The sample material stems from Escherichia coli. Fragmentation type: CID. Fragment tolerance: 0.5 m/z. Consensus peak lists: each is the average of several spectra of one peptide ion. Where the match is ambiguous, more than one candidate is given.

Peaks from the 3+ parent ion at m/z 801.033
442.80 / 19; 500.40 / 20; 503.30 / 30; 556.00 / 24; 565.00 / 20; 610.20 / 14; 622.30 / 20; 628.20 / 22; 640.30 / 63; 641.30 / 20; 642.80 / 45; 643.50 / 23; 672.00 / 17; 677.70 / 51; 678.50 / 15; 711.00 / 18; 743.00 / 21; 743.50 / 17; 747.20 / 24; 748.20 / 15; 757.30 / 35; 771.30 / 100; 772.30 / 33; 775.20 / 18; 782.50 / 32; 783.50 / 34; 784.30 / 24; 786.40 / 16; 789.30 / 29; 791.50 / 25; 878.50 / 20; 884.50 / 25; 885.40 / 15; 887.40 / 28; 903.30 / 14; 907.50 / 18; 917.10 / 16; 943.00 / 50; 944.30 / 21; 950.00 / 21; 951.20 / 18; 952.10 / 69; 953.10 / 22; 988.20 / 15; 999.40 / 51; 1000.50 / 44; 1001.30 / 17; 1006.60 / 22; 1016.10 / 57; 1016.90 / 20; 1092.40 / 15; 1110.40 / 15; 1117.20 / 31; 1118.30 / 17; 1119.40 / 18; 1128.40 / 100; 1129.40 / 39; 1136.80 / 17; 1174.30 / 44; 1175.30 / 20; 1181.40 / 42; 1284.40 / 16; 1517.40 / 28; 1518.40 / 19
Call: C[Pyro-carbamidomethyl]GAVKEEC[Carbamidomethyl]AEGVEDIMHTLAAK
Reliability: 0.99
Mods: cyclised carbamidomethylation on C1 and carbamidomethylation on C8; Monoisotopic mass: 2400.0760 Da; Share of listed intensity explained: 59%; Bonds covered: 14 of 21; Protein match: Zinc uptake regulation protein (zur, P0AC51); Position in protein: 106-127; Order not fixed by the main ion series: C1-V4, T18-K22
Peak labels: y5 (503.30) | y6 (640.30) | y7 (771.30) | y8 (884.50) | y8²⁺ (442.80) | y9 (999.40) | y9²⁺ (500.40) | y10 (1128.40) | y12 (1284.40) | y12²⁺ (642.80) | y14²⁺ (743.00) | y16²⁺ (887.40) | y17²⁺ (952.10) | y18²⁺ (1016.10) | y18³⁺ (677.70) | b6 (628.20) | b7 (757.30) | b8 (917.10) | b9 (988.20) | b10 (1117.20) | b11 (1174.30) | b14 (1517.40) | b17²⁺ (950.00) | y6-H2O (622.30) | y10-H2O (1110.40) | b6-H2O (610.20) | y6 isotope (641.30) | y7 isotope (772.30) | y8 isotope (885.40) | b10 isotope (1118.30) | b11 isotope (1175.30) | b14 isotope (1518.40)